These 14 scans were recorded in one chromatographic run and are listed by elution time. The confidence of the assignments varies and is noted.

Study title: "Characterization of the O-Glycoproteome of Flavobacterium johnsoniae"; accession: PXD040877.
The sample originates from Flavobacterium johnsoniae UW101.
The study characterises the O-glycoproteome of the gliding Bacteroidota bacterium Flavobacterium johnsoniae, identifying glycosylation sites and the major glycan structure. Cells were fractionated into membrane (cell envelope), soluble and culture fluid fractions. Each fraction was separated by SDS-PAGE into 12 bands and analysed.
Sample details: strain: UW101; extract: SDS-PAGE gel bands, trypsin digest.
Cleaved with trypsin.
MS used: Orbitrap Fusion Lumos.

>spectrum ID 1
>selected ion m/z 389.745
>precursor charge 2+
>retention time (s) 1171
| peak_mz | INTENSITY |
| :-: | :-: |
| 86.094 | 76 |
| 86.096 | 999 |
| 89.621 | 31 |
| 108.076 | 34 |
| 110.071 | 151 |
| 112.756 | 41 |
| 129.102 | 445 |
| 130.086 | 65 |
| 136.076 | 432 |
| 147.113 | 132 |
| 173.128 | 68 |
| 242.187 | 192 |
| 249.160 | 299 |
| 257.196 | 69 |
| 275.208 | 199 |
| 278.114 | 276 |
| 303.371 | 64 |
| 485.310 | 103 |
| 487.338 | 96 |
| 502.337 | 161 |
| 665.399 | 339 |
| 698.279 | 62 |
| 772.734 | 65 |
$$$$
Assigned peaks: no assignments
What it could be: not identified

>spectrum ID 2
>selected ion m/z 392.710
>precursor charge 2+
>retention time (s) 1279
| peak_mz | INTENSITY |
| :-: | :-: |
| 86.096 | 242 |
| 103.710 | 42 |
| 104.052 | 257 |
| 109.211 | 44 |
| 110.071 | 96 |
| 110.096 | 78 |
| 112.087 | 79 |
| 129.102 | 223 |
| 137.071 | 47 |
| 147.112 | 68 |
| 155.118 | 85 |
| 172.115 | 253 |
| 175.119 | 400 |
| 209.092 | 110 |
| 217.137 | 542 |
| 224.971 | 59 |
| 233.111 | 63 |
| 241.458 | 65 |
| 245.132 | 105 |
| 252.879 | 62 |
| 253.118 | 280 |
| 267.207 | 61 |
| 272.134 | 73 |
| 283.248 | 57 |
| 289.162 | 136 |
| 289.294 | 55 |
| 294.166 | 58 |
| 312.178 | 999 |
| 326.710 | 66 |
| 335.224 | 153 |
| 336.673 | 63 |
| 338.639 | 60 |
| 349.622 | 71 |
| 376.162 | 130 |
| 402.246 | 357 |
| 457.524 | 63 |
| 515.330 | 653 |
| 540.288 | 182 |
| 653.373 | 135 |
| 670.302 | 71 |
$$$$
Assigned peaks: no assignments
What it could be: not identified

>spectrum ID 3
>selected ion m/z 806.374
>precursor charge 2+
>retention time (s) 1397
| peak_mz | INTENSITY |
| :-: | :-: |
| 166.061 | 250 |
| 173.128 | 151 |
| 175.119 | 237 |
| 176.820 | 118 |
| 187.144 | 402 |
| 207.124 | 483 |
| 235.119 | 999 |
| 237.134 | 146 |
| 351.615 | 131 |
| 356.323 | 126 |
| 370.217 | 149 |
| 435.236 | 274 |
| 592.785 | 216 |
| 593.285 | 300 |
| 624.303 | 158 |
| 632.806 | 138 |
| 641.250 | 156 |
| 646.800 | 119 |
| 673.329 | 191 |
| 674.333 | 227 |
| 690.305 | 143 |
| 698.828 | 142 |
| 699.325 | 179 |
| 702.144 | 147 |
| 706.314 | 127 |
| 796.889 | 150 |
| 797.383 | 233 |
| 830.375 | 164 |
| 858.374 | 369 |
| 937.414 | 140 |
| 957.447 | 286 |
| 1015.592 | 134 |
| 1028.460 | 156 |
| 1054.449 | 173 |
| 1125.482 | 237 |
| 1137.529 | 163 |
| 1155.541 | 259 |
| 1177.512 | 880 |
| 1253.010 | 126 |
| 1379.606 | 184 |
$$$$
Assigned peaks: no assignments
What it could be: unidentified

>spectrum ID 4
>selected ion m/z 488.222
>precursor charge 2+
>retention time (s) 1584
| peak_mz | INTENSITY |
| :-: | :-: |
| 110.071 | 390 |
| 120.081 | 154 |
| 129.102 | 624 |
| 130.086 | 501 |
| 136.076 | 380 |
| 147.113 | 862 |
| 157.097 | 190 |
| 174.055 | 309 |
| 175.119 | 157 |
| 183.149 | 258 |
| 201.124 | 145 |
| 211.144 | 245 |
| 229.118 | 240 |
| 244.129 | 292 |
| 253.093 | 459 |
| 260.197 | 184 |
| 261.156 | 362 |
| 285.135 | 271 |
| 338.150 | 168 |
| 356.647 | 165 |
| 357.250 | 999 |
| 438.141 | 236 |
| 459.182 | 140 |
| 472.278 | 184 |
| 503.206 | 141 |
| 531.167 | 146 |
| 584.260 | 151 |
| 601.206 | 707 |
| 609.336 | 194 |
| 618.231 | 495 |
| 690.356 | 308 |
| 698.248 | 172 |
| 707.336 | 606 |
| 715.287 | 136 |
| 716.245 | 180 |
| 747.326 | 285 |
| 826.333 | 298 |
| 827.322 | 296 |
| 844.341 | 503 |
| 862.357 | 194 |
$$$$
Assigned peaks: 147.113 y1 | 261.156 y2 | 747.326 y6 | 229.118 b2 | 715.287 b6 | 129.102 y1-H2O | 130.086 y1-NH3 | 244.129 y2-NH3 | 201.124 a2
What it could be:
#1 DLQNDENK - 0.50

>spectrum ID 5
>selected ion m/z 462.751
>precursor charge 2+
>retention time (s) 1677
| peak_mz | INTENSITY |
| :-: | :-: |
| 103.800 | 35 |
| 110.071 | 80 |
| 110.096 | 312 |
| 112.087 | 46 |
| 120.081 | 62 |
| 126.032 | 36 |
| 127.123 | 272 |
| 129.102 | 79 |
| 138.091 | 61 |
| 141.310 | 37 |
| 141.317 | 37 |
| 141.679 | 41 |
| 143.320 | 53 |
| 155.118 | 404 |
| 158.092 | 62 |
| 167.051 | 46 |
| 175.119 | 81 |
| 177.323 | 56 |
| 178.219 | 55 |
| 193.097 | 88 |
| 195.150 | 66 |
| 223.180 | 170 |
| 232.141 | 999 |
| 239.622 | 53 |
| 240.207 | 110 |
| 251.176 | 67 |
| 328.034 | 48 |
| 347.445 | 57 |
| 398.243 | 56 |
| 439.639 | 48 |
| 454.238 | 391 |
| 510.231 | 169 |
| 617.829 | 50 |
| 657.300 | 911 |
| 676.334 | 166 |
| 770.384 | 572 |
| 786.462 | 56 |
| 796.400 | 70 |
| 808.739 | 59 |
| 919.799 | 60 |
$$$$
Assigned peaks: no assignments
What it could be: no peptide assigned

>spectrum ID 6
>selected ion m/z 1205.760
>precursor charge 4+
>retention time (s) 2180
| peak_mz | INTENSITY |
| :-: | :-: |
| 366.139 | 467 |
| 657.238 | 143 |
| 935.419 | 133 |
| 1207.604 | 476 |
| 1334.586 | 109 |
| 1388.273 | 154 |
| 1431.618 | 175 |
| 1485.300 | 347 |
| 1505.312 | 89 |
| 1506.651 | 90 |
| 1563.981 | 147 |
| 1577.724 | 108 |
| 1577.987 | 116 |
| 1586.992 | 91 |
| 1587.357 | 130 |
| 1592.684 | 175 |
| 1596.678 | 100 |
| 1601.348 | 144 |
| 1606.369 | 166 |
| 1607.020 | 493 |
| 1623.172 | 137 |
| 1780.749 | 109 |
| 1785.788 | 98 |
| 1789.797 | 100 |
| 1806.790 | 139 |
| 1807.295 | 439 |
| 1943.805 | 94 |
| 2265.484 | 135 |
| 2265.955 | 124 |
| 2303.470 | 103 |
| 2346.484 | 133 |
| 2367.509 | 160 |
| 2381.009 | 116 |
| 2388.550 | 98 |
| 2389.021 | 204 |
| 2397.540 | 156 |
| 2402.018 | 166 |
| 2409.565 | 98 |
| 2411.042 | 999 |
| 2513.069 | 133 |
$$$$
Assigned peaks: no assignments
What it could be: no confident match

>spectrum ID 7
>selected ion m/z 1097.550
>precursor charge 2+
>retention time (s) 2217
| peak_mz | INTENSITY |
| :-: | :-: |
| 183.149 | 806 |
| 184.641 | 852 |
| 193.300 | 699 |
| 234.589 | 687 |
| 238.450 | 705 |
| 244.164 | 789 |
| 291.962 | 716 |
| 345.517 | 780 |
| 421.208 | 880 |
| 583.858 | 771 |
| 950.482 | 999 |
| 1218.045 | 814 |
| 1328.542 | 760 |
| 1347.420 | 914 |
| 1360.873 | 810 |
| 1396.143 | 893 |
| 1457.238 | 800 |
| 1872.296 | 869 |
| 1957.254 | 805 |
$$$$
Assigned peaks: no assignments
What it could be: no reliable match

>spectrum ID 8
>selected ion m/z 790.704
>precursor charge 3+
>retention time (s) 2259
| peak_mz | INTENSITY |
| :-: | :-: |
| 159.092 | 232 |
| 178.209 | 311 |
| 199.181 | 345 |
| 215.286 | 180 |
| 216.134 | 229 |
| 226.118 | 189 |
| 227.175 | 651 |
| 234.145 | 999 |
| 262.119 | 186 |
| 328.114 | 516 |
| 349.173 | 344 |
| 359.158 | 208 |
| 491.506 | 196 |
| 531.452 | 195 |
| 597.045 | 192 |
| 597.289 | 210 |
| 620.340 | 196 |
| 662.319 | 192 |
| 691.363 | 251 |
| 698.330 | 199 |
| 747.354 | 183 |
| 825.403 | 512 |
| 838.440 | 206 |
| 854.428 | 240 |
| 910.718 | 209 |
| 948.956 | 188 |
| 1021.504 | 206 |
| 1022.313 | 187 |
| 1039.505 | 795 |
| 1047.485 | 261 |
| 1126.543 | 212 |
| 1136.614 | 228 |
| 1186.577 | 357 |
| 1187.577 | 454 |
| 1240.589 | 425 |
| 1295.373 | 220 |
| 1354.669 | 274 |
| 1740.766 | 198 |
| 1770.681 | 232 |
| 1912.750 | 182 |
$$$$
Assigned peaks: no assignments
What it could be: no peptide assigned

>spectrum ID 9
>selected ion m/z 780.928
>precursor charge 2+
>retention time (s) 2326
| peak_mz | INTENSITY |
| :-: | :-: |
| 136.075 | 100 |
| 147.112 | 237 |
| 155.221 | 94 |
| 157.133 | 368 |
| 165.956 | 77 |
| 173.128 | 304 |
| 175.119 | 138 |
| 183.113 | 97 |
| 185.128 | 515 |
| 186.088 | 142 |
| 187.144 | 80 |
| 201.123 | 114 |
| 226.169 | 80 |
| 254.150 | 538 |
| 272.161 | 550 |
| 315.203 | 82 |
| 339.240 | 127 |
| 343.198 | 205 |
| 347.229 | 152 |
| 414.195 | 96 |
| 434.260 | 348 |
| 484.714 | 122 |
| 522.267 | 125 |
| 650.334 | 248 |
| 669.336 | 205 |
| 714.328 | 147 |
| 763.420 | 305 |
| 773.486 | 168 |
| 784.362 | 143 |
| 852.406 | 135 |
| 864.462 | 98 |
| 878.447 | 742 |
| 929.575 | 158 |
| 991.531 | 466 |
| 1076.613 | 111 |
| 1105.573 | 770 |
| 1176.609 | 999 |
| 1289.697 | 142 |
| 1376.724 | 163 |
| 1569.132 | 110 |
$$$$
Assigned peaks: 147.112 y1 | 1176.609 y9 | 1289.697 y10 | 1376.724 y11 | 185.128 b2 | 272.161 b3 | 254.150 b3-H2O | 157.133 a2
What it could be:
#1 LASLKWDHTFSKK - 0.45

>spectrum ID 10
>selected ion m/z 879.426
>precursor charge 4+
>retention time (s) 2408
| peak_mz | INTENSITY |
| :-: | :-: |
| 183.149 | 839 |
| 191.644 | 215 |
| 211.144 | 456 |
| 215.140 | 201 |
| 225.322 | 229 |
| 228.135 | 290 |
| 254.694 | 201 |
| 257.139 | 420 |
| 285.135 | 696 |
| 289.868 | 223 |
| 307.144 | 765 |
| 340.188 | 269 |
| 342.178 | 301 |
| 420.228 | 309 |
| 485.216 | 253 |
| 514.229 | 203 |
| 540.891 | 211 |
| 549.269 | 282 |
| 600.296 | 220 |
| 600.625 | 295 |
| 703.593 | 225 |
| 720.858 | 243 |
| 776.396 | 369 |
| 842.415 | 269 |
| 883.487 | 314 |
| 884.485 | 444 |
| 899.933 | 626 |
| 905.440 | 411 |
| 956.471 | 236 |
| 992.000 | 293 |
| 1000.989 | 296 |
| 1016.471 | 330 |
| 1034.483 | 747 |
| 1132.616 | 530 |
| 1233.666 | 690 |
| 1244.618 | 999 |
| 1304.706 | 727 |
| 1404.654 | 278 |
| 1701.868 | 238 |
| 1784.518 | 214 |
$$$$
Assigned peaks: no assignments
What it could be: not identified

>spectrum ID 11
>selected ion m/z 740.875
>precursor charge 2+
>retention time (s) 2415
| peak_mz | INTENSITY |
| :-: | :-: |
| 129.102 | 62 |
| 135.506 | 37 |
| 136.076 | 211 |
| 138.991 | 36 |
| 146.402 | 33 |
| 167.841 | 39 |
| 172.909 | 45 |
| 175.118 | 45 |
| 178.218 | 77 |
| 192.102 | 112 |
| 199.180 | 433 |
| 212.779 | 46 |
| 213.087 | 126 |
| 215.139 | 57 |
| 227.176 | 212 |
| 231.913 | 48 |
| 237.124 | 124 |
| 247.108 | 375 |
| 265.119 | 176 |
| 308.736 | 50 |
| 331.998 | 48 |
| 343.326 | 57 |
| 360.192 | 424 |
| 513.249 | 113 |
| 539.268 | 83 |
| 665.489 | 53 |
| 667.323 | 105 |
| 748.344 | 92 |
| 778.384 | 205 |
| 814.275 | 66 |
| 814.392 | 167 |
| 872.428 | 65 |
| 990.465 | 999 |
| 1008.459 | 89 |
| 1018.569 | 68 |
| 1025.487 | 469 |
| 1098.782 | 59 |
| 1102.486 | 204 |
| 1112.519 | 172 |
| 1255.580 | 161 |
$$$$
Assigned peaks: no assignments
What it could be: not identified

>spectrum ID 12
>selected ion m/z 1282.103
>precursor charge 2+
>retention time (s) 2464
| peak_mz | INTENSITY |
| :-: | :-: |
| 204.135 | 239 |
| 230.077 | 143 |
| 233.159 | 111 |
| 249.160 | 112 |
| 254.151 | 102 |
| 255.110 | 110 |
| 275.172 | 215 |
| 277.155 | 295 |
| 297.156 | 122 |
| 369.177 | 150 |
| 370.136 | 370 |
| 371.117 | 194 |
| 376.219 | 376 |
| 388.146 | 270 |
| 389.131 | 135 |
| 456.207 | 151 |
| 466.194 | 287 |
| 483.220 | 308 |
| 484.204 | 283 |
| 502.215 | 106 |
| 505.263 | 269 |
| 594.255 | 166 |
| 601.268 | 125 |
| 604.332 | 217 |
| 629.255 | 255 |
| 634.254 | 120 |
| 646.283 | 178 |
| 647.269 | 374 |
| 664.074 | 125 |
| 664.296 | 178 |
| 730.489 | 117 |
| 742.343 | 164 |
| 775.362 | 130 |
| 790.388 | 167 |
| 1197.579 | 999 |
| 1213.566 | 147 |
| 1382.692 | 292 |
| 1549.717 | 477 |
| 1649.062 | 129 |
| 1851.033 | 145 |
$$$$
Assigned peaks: no assignments
What it could be: none found

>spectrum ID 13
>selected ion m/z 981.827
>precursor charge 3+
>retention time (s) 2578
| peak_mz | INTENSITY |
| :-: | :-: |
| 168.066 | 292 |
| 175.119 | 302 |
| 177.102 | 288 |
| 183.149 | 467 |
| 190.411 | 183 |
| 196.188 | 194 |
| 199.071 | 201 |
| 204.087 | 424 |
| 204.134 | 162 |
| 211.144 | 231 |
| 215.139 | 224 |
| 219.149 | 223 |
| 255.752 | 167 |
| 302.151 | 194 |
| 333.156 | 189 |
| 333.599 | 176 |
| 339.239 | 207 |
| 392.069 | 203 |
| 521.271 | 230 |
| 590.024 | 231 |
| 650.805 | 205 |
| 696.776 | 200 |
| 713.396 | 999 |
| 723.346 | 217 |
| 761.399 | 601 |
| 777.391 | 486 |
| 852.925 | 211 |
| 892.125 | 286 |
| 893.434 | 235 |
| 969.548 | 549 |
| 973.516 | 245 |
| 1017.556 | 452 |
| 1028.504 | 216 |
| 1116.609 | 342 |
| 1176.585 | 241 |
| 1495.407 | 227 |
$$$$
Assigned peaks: no assignments
What it could be: no reliable match

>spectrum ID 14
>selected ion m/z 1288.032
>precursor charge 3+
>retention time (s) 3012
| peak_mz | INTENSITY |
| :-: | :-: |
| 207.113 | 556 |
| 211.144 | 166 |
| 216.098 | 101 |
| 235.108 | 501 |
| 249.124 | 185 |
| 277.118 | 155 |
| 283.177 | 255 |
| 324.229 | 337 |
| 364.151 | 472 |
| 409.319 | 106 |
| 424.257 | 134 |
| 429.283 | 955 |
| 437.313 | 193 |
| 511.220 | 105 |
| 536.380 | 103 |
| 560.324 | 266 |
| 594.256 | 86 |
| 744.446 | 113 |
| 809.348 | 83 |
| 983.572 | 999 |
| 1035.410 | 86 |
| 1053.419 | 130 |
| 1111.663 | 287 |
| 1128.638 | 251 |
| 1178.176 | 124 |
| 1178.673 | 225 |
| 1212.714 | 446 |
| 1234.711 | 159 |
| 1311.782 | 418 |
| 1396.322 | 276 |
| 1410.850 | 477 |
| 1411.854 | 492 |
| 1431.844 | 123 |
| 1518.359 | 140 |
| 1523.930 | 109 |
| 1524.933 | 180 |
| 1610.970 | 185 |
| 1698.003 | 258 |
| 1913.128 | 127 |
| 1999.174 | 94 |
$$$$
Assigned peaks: no assignments
What it could be: none found
A peptide near this m/z would explain some peaks: SFEFTNTGDAPLLIVGAESTLSSIVVTKPAAAIMPGKK (3+, m/z 1287.70): 235.108 b2 | 364.151 b3 | 429.283 y4 | 511.220 b4 | 560.324 y5 | 744.446 y7 | 983.572 y10 | 1111.663 y11 | 1212.714 y12 | 1311.782 y13 | 1410.850 y14 | 1523.930 y15 | 1610.970 y16 | 1698.003 y17 | 1999.174 y20